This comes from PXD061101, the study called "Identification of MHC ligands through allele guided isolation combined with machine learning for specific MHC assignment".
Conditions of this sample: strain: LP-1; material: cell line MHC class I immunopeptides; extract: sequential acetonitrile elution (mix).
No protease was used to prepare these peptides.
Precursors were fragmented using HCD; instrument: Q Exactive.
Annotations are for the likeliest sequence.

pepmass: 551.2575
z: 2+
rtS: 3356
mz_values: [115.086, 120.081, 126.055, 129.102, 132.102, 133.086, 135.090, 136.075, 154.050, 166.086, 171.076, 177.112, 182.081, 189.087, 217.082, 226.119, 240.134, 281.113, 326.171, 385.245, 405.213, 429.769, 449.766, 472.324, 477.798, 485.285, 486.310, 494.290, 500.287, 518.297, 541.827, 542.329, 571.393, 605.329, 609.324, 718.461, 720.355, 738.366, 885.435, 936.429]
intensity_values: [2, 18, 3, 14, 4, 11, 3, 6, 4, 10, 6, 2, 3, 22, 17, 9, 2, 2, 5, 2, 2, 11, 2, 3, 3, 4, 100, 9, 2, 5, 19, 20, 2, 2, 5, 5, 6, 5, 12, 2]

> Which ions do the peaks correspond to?
166.086 -> y1 +F, 281.113 -> y2 +D, 609.324 -> y5 +KLS, 738.366 -> y6 +E, 885.435 -> y7 +F, 217.082 -> b2 +SE, 936.429 -> b8, 720.355 -> y6-H2O, 189.087 -> a2, 405.213 -> int FEK, 518.297 -> int FEKL, 120.081 -> F immonium

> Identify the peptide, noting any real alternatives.
SEFEKLSDF (0.99)

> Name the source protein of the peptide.
FACT complex subunit SSRP1 (SSRP1, Q08945), residues 80 to 88.

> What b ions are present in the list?
b2 and b8.

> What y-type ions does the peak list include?
y1, y2, y5, y6 and y7.

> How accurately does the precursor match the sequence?
The error is -2.0 ppm, given a calculated m/z of 551.2586.